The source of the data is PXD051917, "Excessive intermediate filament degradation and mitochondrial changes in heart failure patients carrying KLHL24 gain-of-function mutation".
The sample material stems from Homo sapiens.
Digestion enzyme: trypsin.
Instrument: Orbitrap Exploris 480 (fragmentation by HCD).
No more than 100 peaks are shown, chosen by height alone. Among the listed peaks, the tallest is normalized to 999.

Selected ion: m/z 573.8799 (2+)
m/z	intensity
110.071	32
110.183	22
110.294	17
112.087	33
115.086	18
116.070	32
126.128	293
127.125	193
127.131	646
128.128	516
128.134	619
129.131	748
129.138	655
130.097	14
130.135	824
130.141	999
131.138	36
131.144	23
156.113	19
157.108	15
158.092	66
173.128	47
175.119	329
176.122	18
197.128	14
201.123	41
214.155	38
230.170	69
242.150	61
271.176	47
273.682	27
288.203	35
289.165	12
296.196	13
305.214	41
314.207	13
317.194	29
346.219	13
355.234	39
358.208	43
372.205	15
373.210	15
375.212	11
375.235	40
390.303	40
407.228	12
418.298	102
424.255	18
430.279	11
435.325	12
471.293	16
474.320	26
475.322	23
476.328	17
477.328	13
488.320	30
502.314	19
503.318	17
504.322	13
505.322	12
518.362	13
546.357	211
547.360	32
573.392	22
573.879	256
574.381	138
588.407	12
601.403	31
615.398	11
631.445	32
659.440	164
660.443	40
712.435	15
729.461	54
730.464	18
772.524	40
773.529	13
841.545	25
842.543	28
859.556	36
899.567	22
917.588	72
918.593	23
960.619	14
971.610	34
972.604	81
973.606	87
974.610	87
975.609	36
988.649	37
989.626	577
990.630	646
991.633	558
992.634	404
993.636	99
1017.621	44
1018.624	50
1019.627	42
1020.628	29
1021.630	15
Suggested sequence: [TMTpro]-LQILSLR [99%]
Modifications: a TMTpro tag on the N-terminus
Calculated mass: 1145.7457 Da
Precursor error: -0.4 ppm
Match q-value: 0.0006
Protein match: Ras suppressor protein 1 (RSU1, Q15404)
Position in protein: 159-165
Taxon: Homo sapiens
Measured neutral mass: 1145.745 Da
Residues the ladder does not order: none
Ions assigned: 112.09: imm. R-NH3; 126.13: tag reporter; 127.13: tag reporter; 127.13: tag reporter; 128.13: tag reporter; 128.13: tag reporter; 129.13: tag reporter; 129.14: tag reporter; 130.14: tag reporter; 130.14: tag reporter; 131.14: tag reporter; 131.14: tag reporter; 157.11: y1-H2O; 158.09: y1-NH3; 175.12: y1; 176.12: y1 isotope; 271.18: y2-NH3; 288.20: y2; 296.20: int ILS-H2O; 305.21: whole tag; 314.21: int ILS; 355.23: int QIL; 358.21: y3-NH3; 375.24: y3; 390.30: a1; 418.30: b1; 471.29: y4-NH3; 488.32: y4; 518.36: a2; 546.36: b2; 547.36: b2 isotope; 573.88: precursor++; 574.38: precursor++ isotope; 601.40: y5; 631.45: a3; 659.44: b3; 660.44: b3 isotope; 712.44: y6-NH3; 729.46: y6; 730.46: y6 isotope; 772.52: b4; 773.53: b4 isotope; 841.55: b5-H2O; 859.56: b5